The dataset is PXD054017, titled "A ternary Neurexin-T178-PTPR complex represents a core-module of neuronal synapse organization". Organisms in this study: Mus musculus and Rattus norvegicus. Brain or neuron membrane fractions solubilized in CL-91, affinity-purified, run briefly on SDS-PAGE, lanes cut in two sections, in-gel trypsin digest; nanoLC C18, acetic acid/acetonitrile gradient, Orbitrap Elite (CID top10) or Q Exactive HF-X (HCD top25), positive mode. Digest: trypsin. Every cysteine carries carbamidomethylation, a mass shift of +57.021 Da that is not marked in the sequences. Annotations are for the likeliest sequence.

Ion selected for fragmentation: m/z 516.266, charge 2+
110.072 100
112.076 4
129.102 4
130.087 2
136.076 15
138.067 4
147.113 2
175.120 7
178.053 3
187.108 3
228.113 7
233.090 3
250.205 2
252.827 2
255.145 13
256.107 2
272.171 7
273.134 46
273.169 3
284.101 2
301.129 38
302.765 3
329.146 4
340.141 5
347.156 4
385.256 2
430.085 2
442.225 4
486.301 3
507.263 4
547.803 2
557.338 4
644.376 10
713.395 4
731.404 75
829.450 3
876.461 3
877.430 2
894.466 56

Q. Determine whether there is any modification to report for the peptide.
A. No reportable modification.

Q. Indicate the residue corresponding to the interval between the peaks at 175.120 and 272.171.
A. The step is 97.051; proline (P) has residue mass 97.053 and matches it.

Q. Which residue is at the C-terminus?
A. It is arginine (R).

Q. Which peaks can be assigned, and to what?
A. y1 +R (175.120), y2 +P (272.171), y3 +I (385.256), y4 +T (486.301), y5 +A (557.338), y6 +S (644.376), y7 +S (731.404), y8 +Y (894.466), b2 +HY (301.129), y2-NH3 (255.145), y7-H2O (713.395), y8-H2O (876.461), y8-NH3 (877.430), a2 (273.134), p-H2O^2 (507.263), internal-SSAT (347.156), Imm-H (110.072), Imm-Y (136.076)

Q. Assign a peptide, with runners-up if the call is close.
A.
- HYSSATIPR [confident]

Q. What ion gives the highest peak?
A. The signal at m/z 110.072 is annotated Imm-H: the immonium ion of histidine.

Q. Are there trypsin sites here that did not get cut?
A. No, none.

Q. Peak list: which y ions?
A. y1, y2, y3, y4, y5, y6, y7 and y8.

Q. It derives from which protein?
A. Transmembrane protein 178B (Tmem178b, A0A5F8MQ13, Mus musculus), residues 139 to 147 (other genes whose proteins hold it: 1).